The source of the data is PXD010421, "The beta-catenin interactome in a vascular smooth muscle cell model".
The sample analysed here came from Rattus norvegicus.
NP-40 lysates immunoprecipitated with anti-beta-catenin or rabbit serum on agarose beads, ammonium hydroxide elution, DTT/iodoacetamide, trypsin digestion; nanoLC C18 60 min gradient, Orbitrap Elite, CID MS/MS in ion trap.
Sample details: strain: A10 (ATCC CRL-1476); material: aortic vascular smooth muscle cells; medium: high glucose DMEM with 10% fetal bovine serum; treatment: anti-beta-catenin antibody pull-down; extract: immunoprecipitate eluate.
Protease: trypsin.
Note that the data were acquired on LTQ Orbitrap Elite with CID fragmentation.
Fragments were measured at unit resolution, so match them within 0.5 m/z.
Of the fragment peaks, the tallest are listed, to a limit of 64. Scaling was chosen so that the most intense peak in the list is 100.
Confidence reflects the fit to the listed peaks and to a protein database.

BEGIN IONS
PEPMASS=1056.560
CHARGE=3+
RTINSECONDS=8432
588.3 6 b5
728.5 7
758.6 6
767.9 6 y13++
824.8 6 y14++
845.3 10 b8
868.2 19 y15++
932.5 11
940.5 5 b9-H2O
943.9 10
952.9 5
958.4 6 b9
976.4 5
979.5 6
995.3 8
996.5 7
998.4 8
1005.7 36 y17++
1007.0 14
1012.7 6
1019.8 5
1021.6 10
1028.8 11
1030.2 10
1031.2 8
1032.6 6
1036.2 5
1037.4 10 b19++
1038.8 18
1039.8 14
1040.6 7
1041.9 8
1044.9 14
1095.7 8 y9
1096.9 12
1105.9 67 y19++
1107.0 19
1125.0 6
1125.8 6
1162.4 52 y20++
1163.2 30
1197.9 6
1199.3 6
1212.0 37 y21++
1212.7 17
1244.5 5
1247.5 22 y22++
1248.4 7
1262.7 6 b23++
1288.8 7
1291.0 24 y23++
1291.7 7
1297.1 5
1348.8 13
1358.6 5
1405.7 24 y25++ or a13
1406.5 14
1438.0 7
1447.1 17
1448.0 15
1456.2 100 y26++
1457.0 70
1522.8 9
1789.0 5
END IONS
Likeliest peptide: [+57.0215]-SITNDSAVLSLFQSINSTHPQLLELLNR
Estimated probability: 0.45
Close rivals: SITND[+57.0215]SAVLSLFQSINSTHPQLLELLNR, probability 0.05
The site of the modification is ambiguous.